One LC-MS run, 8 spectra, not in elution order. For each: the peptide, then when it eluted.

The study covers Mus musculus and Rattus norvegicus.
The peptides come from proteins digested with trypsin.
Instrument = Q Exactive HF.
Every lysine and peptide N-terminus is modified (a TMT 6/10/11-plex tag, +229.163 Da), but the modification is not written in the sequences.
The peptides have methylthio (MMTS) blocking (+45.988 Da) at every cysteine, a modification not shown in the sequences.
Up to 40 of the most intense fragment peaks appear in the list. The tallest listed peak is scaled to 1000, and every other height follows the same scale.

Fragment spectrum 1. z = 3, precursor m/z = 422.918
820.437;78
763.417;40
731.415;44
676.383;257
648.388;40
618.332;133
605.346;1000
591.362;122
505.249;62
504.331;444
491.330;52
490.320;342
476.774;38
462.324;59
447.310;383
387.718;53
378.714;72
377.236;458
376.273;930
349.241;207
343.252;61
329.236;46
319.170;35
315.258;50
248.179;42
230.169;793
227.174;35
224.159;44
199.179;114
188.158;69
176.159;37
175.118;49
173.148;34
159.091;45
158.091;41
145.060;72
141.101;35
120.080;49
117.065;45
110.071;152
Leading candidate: FLDASGAK (firm, 99%)
Peak identities:
820.437;78 (b(6))
763.417;40 (b(5))
731.415;44 (unknown)
676.383;257 (b(4))
648.388;40 (a(4))
618.332;133 (unknown)
605.346;1000 (b(3))
591.362;122 (y(4))
505.249;62 (unknown)
504.331;444 (y(3))
491.330;52 (unknown)
490.320;342 (b(2))
476.774;38 (unknown)
462.324;59 (a(2))
447.310;383 (y(2))
387.718;53 (unknown)
378.714;72 (unknown)
377.236;458 (b(1))
376.273;930 (y(1))
349.241;207 (a(1))
343.252;61 (unknown)
329.236;46 (unknown)
319.170;35 (unknown)
315.258;50 (unknown)
248.179;42 (unknown)
230.169;793 (cleaved tag)
227.174;35 (unknown)
224.159;44 (y(2)²⁺)
199.179;114 (unknown)
188.158;69 (unknown)
176.159;37 (unknown)
175.118;49 (unknown)
173.148;34 (unknown)
159.091;45 (unknown)
158.091;41 (unknown)
145.060;72 (internal-SG)
141.101;35 (unknown)
120.080;49 (imm F)
117.065;45 (internal-SG-CO)
110.071;152 (unknown)
RT: 124.1 min

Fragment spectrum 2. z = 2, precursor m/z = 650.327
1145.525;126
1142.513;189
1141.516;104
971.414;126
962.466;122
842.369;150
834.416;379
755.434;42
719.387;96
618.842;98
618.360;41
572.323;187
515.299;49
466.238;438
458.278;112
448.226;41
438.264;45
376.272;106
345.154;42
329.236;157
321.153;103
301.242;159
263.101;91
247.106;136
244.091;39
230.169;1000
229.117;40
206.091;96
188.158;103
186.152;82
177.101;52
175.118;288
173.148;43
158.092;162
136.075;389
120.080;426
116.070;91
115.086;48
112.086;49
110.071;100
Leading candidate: VEGGFDQYR (firm, 99%)
Peak identities:
1145.525;126 (unknown)
1142.513;189 (unknown)
1141.516;104 (unknown)
971.414;126 (y(8))
962.466;122 (b(7))
842.369;150 (y(7))
834.416;379 (b(6))
755.434;42 (unknown)
719.387;96 (b(5))
618.842;98 (unknown)
618.360;41 (unknown)
572.323;187 (b(4))
515.299;49 (b(3))
466.238;438 (y(3))
458.278;112 (b(2))
448.226;41 (y(3)-H2O)
438.264;45 (unknown)
376.272;106 (unknown)
345.154;42 (unknown)
329.236;157 (b(1))
321.153;103 (y(2)-NH3)
301.242;159 (a(1))
263.101;91 (internal-FD)
247.106;136 (unknown)
244.091;39 (internal-DQ)
230.169;1000 (cleaved tag)
229.117;40 (unknown)
206.091;96 (unknown)
188.158;103 (unknown)
186.152;82 (unknown)
177.101;52 (unknown)
175.118;288 (y(1))
173.148;43 (unknown)
158.092;162 (y(1)-NH3)
136.075;389 (imm Y)
120.080;426 (imm F)
116.070;91 (unknown)
115.086;48 (unknown)
112.086;49 (imm R-NH3)
110.071;100 (unknown)
RT: 107.3 min

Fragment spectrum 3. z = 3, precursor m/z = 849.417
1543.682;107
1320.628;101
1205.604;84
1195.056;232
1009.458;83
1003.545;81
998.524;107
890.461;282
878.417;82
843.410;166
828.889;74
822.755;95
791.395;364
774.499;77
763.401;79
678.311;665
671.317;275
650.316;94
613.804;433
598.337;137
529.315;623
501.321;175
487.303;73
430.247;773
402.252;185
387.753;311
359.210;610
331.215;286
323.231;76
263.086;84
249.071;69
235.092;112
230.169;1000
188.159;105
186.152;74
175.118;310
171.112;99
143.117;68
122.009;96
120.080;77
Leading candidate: EAVCIVLSDDTCSDEKIR (firm, 99%)
Peak identities:
1543.682;107 (y(11))
1320.628;101 (b(10))
1205.604;84 (b(9))
1195.056;232 (unknown)
1009.458;83 (y(15)²⁺)
1003.545;81 (b(7))
998.524;107 (unknown)
890.461;282 (b(6))
878.417;82 (y(13)²⁺)
843.410;166 (precursor-H2O³⁺)
828.889;74 (y(12)²⁺)
822.755;95 (unknown)
791.395;364 (b(5))
774.499;77 (y(4))
763.401;79 (a(5))
678.311;665 (b(4))
671.317;275 (y(9)²⁺)
650.316;94 (a(4))
613.804;433 (y(8)²⁺)
598.337;137 (unknown)
529.315;623 (b(3))
501.321;175 (a(3))
487.303;73 (internal-EK)
430.247;773 (b(2))
402.252;185 (a(2))
387.753;311 (y(4)²⁺)
359.210;610 (b(1))
331.215;286 (a(1))
323.231;76 (y(3)²⁺)
263.086;84 (internal-CI)
249.071;69 (internal-VC)
235.092;112 (internal-CI-CO)
230.169;1000 (cleaved tag)
188.159;105 (unknown)
186.152;74 (unknown)
175.118;310 (y(1))
171.112;99 (internal-AV)
143.117;68 (internal-AV-CO)
122.009;96 (unknown)
120.080;77 (unknown)
RT: 167.3 min

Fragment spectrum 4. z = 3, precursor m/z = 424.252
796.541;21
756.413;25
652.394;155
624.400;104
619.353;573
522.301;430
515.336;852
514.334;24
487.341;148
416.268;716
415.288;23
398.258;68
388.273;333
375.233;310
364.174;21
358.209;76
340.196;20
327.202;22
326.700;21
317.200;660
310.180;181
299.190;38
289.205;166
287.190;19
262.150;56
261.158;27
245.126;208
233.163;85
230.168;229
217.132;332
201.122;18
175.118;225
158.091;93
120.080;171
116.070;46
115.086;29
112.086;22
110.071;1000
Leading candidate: SVVHPFLSR (firm, 99%)
Peak identities:
796.541;21 (unknown)
756.413;25 (y(6))
652.394;155 (b(4))
624.400;104 (a(4))
619.353;573 (y(5))
522.301;430 (y(4))
515.336;852 (b(3))
514.334;24 (unknown)
487.341;148 (a(3))
416.268;716 (b(2))
415.288;23 (unknown)
398.258;68 (b(2)-H2O)
388.273;333 (a(2))
375.233;310 (y(3))
364.174;21 (unknown)
358.209;76 (y(3)-NH3)
340.196;20 (unknown)
327.202;22 (unknown)
326.700;21 (b(4)²⁺)
317.200;660 (b(1))
310.180;181 (y(5)²⁺)
299.190;38 (unknown)
289.205;166 (a(1))
287.190;19 (unknown)
262.150;56 (y(2))
261.158;27 (internal-FL)
245.126;208 (y(2)-NH3)
233.163;85 (internal-FL-CO)
230.168;229 (cleaved tag)
217.132;332 (unknown)
201.122;18 (internal-LS)
175.118;225 (y(1))
158.091;93 (y(1)-NH3)
120.080;171 (imm F)
116.070;46 (unknown)
115.086;29 (unknown)
112.086;22 (imm R-NH3)
110.071;1000 (imm H)
RT: 95.2 min

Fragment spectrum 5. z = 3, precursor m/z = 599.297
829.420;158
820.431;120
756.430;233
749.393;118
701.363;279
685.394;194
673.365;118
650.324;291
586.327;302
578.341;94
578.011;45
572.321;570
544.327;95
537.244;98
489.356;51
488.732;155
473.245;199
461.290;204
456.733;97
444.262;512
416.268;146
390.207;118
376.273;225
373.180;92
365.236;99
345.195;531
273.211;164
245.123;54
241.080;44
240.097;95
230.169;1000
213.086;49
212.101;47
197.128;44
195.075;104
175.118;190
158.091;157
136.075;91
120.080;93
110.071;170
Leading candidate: DVQEQM(+15.99)AVLM(+15.99)QSR (firm, 99%)
Peak identities:
829.420;158 (b(5))
820.431;120 (y(7))
756.430;233 (y(7)-CH4SO)
749.393;118 (y(6))
701.363;279 (b(4))
685.394;194 (y(6)-CH4SO)
673.365;118 (a(4))
650.324;291 (y(5))
586.327;302 (y(5)-CH4SO)
578.341;94 (unknown)
578.011;45 (unknown)
572.321;570 (b(3))
544.327;95 (a(3))
537.244;98 (y(4))
489.356;51 (unknown)
488.732;155 (unknown)
473.245;199 (y(4)-CH4SO)
461.290;204 (unknown)
456.733;97 (unknown)
444.262;512 (b(2))
416.268;146 (a(2))
390.207;118 (y(3))
376.273;225 (unknown)
373.180;92 (y(3)-NH3)
365.236;99 (unknown)
345.195;531 (b(1))
273.211;164 (unknown)
245.123;54 (y(2)-NH3)
241.080;44 (unknown)
240.097;95 (unknown)
230.169;1000 (cleaved tag)
213.086;49 (unknown)
212.101;47 (unknown)
197.128;44 (unknown)
195.075;104 (unknown)
175.118;190 (y(1))
158.091;157 (y(1)-NH3)
136.075;91 (unknown)
120.080;93 (unknown)
110.071;170 (unknown)
RT: 96.3 min

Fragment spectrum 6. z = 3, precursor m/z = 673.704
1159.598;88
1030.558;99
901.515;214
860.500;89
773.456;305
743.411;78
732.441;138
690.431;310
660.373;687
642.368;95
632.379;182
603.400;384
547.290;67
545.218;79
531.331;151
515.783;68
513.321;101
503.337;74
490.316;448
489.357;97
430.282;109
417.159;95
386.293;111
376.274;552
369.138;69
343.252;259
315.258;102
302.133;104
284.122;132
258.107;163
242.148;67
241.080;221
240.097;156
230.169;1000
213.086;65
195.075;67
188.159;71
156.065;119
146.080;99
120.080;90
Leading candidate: LSTELQEEQELNK (firm, 99%)
Peak identities:
1159.598;88 (b(8))
1030.558;99 (b(7))
901.515;214 (b(6))
860.500;89 (y(5))
773.456;305 (b(5))
743.411;78 (unknown)
732.441;138 (y(4))
690.431;310 (unknown)
660.373;687 (b(4))
642.368;95 (b(4)-H2O)
632.379;182 (a(4))
603.400;384 (y(3))
547.290;67 (unknown)
545.218;79 (unknown)
531.331;151 (b(3))
515.783;68 (unknown)
513.321;101 (b(3)-H2O)
503.337;74 (a(3))
490.316;448 (y(2))
489.357;97 (unknown)
430.282;109 (b(2))
417.159;95 (unknown)
386.293;111 (unknown)
376.274;552 (y(1))
369.138;69 (unknown)
343.252;259 (b(1))
315.258;102 (a(1))
302.133;104 (unknown)
284.122;132 (unknown)
258.107;163 (internal-QE)
242.148;67 (internal-LQ)
241.080;221 (unknown)
240.097;156 (internal-QE-H2O)
230.169;1000 (cleaved tag)
213.086;65 (unknown)
195.075;67 (unknown)
188.159;71 (unknown)
156.065;119 (unknown)
146.080;99 (unknown)
120.080;90 (unknown)
RT: 141.6 min

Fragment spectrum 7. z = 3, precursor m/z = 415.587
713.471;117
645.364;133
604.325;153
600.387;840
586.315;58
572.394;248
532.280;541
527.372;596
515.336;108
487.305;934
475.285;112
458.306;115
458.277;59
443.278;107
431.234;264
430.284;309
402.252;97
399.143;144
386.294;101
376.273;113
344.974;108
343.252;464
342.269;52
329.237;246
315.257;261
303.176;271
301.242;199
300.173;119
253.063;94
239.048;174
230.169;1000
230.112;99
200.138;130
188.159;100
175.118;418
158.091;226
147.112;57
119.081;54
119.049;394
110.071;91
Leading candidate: VTGIITQGAR (firm, 99%)
Peak identities:
713.471;117 (b(5))
645.364;133 (y(6))
604.325;153 (unknown)
600.387;840 (b(4))
586.315;58 (unknown)
572.394;248 (a(4))
532.280;541 (y(5))
527.372;596 (unknown)
515.336;108 (unknown)
487.305;934 (b(3))
475.285;112 (unknown)
458.306;115 (unknown)
458.277;59 (unknown)
443.278;107 (unknown)
431.234;264 (y(4))
430.284;309 (b(2))
402.252;97 (unknown)
399.143;144 (unknown)
386.294;101 (unknown)
376.273;113 (unknown)
344.974;108 (unknown)
343.252;464 (unknown)
342.269;52 (unknown)
329.237;246 (b(1))
315.257;261 (unknown)
303.176;271 (y(3))
301.242;199 (a(1))
300.173;119 (unknown)
253.063;94 (unknown)
239.048;174 (unknown)
230.169;1000 (cleaved tag)
230.112;99 (internal-TQ)
200.138;130 (unknown)
188.159;100 (unknown)
175.118;418 (y(1))
158.091;226 (y(1)-NH3)
147.112;57 (unknown)
119.081;54 (unknown)
119.049;394 (unknown)
110.071;91 (unknown)
RT: 109.7 min

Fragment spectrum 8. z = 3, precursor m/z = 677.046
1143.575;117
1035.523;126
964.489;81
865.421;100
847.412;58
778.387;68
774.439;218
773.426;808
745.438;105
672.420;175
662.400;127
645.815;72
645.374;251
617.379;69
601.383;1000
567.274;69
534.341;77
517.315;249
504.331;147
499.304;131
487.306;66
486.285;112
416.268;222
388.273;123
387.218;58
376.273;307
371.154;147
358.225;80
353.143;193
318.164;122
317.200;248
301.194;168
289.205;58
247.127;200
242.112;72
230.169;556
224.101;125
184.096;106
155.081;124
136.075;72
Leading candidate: SVTQQPGSEITAPQK (firm, 99%)
Peak identities:
1143.575;117 (b(9))
1035.523;126 (unknown)
964.489;81 (unknown)
865.421;100 (unknown)
847.412;58 (unknown)
778.387;68 (unknown)
774.439;218 (unknown)
773.426;808 (b(5))
745.438;105 (a(5))
672.420;175 (y(4))
662.400;127 (unknown)
645.815;72 (unknown)
645.374;251 (b(4))
617.379;69 (a(4))
601.383;1000 (y(3))
567.274;69 (unknown)
534.341;77 (unknown)
517.315;249 (b(3))
504.331;147 (y(2))
499.304;131 (b(3)-H2O)
487.306;66 (y(2)-NH3)
486.285;112 (unknown)
416.268;222 (b(2))
388.273;123 (a(2))
387.218;58 (unknown)
376.273;307 (y(1))
371.154;147 (internal-PGSE)
358.225;80 (unknown)
353.143;193 (unknown)
318.164;122 (unknown)
317.200;248 (b(1))
301.194;168 (y(3)²⁺)
289.205;58 (a(1))
247.127;200 (unknown)
242.112;72 (internal-PGS)
230.169;556 (cleaved tag)
224.101;125 (internal-PGS-H2O)
184.096;106 (unknown)
155.081;124 (internal-PG)
136.075;72 (unknown)
RT: 108.5 min